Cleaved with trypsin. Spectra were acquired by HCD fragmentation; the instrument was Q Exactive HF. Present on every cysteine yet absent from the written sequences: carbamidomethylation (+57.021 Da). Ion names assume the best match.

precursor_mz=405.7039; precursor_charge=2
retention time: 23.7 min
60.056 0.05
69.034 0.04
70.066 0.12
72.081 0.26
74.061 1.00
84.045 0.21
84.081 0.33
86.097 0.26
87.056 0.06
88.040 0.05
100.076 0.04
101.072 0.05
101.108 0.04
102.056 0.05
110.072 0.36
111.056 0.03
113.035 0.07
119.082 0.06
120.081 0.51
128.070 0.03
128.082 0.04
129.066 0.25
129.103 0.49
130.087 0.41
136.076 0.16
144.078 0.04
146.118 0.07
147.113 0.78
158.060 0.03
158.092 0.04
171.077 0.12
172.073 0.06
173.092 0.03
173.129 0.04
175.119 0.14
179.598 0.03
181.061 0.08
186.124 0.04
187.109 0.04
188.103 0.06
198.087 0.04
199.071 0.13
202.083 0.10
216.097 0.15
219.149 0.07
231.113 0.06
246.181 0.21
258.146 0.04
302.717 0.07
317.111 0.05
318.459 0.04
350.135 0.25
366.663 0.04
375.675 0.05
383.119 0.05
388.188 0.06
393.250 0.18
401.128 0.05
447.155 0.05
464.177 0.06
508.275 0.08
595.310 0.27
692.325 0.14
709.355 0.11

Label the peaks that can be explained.
mz,ion
147.113,y1+
246.181,y2+
393.250,y3+
508.275,y4+
595.310,y5+
709.355,y6+
216.097,b2+
129.103,y1-H2O+
130.087,y1-NH3+
692.325,y6-NH3+
198.087,b2-H2O+
199.071,b2-NH3+
401.128,b4-NH3+
74.061,a1+
188.103,a2+
202.083,NS internal
317.111,NSD internal
350.135,SDF internal
464.177,NSDF internal
72.081,V immonium
84.081,K-NH3 immonium
87.056,N immonium
88.040,D immonium
101.108,K immonium
120.081,F immonium

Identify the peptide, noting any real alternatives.
  TNSDFVK	0.99

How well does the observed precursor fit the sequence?
Expected m/z 405.7032; deviation +1.6 ppm.